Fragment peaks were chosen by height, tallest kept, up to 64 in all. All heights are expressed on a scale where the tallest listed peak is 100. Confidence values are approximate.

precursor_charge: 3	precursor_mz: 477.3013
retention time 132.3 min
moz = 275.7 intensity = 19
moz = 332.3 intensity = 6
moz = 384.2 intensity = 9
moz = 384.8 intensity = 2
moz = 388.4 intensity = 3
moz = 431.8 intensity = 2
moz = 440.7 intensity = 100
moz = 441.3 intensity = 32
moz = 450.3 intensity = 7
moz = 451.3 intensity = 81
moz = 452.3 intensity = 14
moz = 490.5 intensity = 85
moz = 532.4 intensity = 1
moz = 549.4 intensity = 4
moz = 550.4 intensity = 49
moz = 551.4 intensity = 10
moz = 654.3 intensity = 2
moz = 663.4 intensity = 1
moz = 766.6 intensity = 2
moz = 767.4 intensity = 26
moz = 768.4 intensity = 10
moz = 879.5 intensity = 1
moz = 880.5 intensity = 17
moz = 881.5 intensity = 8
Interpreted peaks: 451.3 y(1); 550.4 y(2); 275.7 y(2)(2+); 663.4 y(3); 332.3 y(3)(2+); 654.3 b(3); 767.4 b(4); 384.2 b(4)(2+); 880.5 b(5); 440.7 b(5)(2+); 490.5 b(6)(2+); 532.4 y(2)-18; 431.8 b(5)-18(2+); 452.3 y(1) iso1; 551.4 y(2) iso1; 768.4 b(4) iso1; 881.5 b(5) iso1
Hits: {"(tmtpro)-SFDLLVK(tmtpro)": "leaning, 80%", "(tmtpro)-M(ox)VIITTK(tmtpro)": "doubtful, 15%"}

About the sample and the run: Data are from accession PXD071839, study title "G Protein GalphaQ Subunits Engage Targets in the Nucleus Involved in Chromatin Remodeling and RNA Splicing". Organism of origin: Homo sapiens. Sample details: strain: HEK293A; material: cells; extract: streptavidin pulldown of biotinylated proteins; multiplexed conditions: Galphaq(Q209L)-TurboID, Galphaq(wild type)-TurboID, TurboID-CaaX control. Proteolysis was carried out with trypsin. Fragment spectra were generated by CID and measured on Orbitrap Fusion. Fragment masses are of low resolution, good to about 0.5 m/z.